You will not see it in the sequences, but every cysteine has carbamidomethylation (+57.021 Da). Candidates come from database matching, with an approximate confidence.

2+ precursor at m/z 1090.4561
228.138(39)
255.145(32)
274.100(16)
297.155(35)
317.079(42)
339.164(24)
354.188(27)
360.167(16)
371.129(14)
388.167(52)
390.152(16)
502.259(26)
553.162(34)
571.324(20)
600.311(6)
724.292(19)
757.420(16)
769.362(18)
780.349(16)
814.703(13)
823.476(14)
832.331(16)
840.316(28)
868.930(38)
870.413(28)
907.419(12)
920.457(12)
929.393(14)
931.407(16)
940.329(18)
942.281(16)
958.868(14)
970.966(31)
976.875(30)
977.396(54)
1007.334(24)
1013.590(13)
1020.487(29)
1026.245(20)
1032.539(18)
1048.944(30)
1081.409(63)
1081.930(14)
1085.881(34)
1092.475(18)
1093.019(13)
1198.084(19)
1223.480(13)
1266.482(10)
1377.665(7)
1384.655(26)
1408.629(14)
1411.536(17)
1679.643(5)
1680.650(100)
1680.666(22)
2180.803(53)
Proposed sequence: VQCIPGNTSCCDCGLADPR 90%
Bond coverage: 7 of 18
Source protein: Arf-GAP with coiled-coil, ANK repeat and PH domain-containing protein 2 (Acap2, Q6ZQK5)
Protein positions: 405-423
Order not fixed by the main ion series: V1-Q2, P5-N7, C10-G14, L15-R19
Peak identities: 571.324: y5+; 1223.480: y10+; 1411.536: y12+; 1679.643: y15+; 840.316: y15++; 976.875: y17++; 228.138: b2+; 388.167: b3+; 769.362: b7+; 870.413: b8+; 255.145: y2-NH3+; 360.167: a3+; 1081.930: parent-NH3++

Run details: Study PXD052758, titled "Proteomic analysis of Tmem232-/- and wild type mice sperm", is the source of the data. Organism: Mus musculus. The study asks how loss of the transmembrane protein TMEM232 causes immotile, malformed sperm and male infertility in mice. Sperm from caudal epididymides of three Tmem232 knockout and three wild-type adult mice were compared by TMT-labelled quantitative proteomics. Recorded for this sample: material: sperm from caudal epididymis; time: 8 weeks old; multiplexed genotypes: Tmem232 knockout and wild type. Digestion of the proteins employed trypsin. Measured on timsTOF Pro. Where isotope peaks gave a fragment's charge, it was converted to its singly charged m/z.